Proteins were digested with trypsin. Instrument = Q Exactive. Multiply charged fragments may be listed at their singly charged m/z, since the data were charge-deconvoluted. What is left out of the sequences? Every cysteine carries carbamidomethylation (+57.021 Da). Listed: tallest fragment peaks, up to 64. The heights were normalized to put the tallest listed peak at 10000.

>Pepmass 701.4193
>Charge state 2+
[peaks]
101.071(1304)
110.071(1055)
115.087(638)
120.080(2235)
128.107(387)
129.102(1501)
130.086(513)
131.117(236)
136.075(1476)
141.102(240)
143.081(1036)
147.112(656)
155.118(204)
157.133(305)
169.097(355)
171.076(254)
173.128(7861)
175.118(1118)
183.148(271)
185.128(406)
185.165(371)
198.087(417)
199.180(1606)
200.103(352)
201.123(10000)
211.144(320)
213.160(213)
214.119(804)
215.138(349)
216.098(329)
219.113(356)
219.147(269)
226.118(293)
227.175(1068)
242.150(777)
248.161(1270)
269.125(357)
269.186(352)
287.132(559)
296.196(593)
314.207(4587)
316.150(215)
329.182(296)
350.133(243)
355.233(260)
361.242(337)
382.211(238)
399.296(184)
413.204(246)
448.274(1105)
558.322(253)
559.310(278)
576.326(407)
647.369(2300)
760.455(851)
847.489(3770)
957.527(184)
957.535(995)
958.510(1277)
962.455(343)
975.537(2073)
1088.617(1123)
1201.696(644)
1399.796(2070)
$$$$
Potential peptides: {"TVLLQSIAQSITK": "99%"}
Elemental formula: C62H112N16O20 | Matched intensity: 77% | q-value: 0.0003 | Neutral mass: 1400.824 Da | Residues whose order the peaks leave open: T1-V2
Peak annotations: 101.071 [Imm-Q], 129.102 [y1-H2O+], 130.086 [y1-NH3+], 147.112 [y1+], 157.133 [int IA-CO], 173.128 [a2+], 185.128 [int IA], 185.165 [int VL-CO], 198.087 [int QS-H2O], 199.180 [int LL-CO], 200.103 [int AQ], 201.123 [b2+], 213.160 [int VL], 215.138 [int IT], 216.098 [int QS], 227.175 [int LL], 242.150 [int LQ], 248.161 [y2+], 269.125 [int AQS-H2O], 287.132 [int AQS], 296.196 [b3-H2O+], 314.207 [b3+], 329.182 [int LQS], 355.233 [int LLQ], 361.242 [y3+], 448.274 [y4+], 558.322 [y5-H2O+], 559.310 [y5-NH3+], 576.326 [y5+], 647.369 [y6+], 760.455 [y7+], 847.489 [y8+], 957.535 [y9-H2O+], 958.510 [y9-NH3+], 975.537 [y9+], 1088.617 [y10+], 1201.696 [y11+]